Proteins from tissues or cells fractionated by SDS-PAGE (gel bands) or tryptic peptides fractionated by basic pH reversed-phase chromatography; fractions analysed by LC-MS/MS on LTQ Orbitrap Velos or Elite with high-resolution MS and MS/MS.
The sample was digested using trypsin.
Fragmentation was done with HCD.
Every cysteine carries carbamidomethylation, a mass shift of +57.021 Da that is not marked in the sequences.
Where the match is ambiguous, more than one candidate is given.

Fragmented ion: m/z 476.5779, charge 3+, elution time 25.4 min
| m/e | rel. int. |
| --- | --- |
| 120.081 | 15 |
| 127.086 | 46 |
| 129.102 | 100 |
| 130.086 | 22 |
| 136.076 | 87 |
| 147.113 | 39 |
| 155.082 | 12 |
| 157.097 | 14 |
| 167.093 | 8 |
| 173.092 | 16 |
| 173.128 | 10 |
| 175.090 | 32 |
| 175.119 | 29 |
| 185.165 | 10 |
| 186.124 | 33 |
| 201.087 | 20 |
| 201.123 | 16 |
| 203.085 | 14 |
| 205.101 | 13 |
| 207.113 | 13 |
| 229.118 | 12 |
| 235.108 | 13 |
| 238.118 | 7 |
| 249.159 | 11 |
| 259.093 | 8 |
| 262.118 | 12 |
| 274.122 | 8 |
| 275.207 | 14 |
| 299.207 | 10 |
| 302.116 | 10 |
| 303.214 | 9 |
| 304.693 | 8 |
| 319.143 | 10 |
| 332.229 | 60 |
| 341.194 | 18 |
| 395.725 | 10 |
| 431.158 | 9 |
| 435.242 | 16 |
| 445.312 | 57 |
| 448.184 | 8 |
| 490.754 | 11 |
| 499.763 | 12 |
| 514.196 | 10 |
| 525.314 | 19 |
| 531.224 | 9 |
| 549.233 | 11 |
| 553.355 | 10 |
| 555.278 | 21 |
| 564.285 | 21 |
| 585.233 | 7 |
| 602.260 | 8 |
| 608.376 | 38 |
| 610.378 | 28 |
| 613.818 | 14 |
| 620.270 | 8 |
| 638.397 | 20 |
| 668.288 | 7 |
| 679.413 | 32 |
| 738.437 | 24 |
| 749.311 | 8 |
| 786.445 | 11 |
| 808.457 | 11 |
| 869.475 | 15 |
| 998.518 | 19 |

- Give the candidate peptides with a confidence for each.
  (carb)-M(ox)KETAEAYLGKK [99%]

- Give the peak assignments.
  129.10 [y1-18], 136.08 [imm Y], 332.23 [y3], 445.31 [y4], 147.11 [y1], 608.38 [y5], 679.41 [y6], 130.09 [y1-17], 275.21 [y2], 549.23 [b4], 808.46 [y7], 319.14 [b2], 302.12 [b2-17], 395.73 [y7-18(2+)], 299.21 [LGK internal], 531.22 [b4-18], 431.16 [b3-17], 749.31 [b6], 448.18 [b3], 304.69 [y5(2+)], 620.27 [b5], 602.26 [b5-18]